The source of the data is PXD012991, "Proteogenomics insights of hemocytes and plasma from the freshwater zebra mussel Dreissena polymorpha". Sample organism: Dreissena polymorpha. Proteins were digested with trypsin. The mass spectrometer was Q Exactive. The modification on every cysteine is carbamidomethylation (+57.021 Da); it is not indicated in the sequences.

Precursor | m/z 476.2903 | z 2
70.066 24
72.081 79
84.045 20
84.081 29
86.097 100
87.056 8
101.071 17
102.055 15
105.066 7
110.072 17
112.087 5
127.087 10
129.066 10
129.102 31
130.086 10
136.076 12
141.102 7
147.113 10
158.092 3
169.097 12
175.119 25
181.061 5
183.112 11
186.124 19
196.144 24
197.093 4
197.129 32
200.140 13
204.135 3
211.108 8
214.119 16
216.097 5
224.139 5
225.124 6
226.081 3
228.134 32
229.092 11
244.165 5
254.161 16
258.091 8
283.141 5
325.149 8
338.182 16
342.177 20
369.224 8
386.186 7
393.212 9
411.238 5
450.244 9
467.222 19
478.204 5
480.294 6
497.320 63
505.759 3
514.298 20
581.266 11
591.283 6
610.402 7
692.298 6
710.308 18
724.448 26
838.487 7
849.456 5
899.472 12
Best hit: LNNIPRPK
Certainty: near certain
Other candidates: none
Modified residues: none; Elemental formula: C42H74N14O11; Explained intensity: 43%; Backbone bonds with an ion: 6 of 7; Taxon: Dreissena polymorpha; Measured neutral mass: 950.566 Da
Fragment assignments: 86.097 immonium L/I, 497.320 y4, 228.134 b2, 129.102 y1-H2O, 84.081 immonium K-NH3, 724.448 y6, 70.066 immonium P, 342.177 b3, 200.140 a2, 147.113 y1, 130.086 y1-NH3, 87.056 immonium N, 211.108 b2-NH3, 325.149 b3-NH3, 838.487 y7, 610.402 y5, 480.294 y4-NH3, 244.165 y2, 411.238 y7-NH3 2+, 112.087 immonium R-NH3